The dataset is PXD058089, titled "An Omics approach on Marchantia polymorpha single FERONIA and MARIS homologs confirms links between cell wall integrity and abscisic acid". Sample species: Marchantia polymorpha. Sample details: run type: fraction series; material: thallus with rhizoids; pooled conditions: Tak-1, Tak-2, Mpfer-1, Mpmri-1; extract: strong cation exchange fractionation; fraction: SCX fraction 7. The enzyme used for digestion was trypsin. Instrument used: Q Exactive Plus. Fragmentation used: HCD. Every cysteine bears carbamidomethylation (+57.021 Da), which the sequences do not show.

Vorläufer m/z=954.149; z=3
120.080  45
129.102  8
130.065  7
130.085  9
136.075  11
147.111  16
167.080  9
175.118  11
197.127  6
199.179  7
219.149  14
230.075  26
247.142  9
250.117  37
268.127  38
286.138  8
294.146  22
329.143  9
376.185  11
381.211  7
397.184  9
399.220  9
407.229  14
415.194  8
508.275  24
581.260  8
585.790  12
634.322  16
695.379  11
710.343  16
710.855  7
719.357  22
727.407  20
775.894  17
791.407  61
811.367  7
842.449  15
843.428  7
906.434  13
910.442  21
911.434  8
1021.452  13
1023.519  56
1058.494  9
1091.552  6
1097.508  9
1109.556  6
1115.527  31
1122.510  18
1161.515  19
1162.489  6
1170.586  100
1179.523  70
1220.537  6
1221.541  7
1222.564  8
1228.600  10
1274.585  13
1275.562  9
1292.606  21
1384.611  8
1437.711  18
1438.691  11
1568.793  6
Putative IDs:
1. DNVPFHTVIFPSTLLGTDDPWTLM[Oxidation]K	firm
Mods: oxidation on M24
Calculated monoisotopic mass: 2859.4153 Da
Explained intensity: 75%
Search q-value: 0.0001
Measured neutral mass: 2859.425 Da
Order not fixed by the main ion series: D1-N2, P4-T7, S12-L14, P20-W21
Fragment assignments: {"147.111": "y1", "294.146": "y2", "407.229": "y3", "508.275": "y4", "791.407": "y6", "906.434": "y7", "1021.452": "y8", "1122.510": "y9", "1179.523": "y10", "1292.606": "y11", "230.075": "b2", "329.143": "b3", "811.367": "b7", "910.442": "b8", "1023.519": "b9", "1170.586": "b10", "585.790": "b10^2", "634.322": "b11^2", "1568.793": "b14", "129.102": "y1-H2O", "130.085": "y1-NH3", "727.407": "y6-CH4SO", "1115.527": "y10-CH4SO", "1161.515": "y10-H2O", "1162.489": "y10-NH3", "581.260": "y10-H2O^2", "397.184": "b7-H2O^2", "1437.711": "b13-H2O", "1438.691": "b13-NH3", "719.357": "b13-H2O^2", "775.894": "b14-H2O^2", "197.127": "internal VP", "268.127": "internal PST-H2O", "286.138": "internal PST", "399.220": "internal PSTL", "695.379": "internal PFHTVI", "120.080": "imm F"}